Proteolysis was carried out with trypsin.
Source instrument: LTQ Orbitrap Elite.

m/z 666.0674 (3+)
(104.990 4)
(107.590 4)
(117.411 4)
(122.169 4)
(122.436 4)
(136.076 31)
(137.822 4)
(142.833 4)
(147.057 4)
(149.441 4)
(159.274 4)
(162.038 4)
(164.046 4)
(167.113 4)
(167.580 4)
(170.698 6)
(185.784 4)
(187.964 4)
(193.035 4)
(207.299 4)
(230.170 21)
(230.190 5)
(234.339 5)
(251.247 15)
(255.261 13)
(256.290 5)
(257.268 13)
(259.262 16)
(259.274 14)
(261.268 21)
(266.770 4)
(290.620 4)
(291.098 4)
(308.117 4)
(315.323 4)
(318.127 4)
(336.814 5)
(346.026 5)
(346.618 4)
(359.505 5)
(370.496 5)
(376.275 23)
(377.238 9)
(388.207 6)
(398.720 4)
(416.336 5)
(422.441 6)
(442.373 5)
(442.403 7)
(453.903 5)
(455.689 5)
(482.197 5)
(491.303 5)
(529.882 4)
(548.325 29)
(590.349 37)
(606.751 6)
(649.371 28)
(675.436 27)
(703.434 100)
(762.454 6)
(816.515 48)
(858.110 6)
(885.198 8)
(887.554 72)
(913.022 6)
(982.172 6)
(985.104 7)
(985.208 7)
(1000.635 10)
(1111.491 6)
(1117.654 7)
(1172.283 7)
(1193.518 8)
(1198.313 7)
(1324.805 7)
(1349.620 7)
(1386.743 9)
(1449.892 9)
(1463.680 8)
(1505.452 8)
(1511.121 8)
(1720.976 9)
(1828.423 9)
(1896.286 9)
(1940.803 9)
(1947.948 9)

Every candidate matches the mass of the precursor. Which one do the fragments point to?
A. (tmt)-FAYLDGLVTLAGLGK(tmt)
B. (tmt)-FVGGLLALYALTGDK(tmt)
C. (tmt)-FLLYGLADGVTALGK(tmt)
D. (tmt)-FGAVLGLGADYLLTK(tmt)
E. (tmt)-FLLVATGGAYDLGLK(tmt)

Answer: B
How many b and y ions does each candidate match? 2 for A, 11 for B, 2 for C, 4 for D and 2 for E.

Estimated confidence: 99%
Fragment matches: 136.08: imm. Y, 230.17: cleaved tag, 376.28: y1, 377.24: b1, 491.30: y2, 548.33: y3, 590.35: b4, 649.37: y4, 675.44: a5, 703.43: b5, 762.45: y5, 816.52: b6, 887.55: b7, 1000.64: b8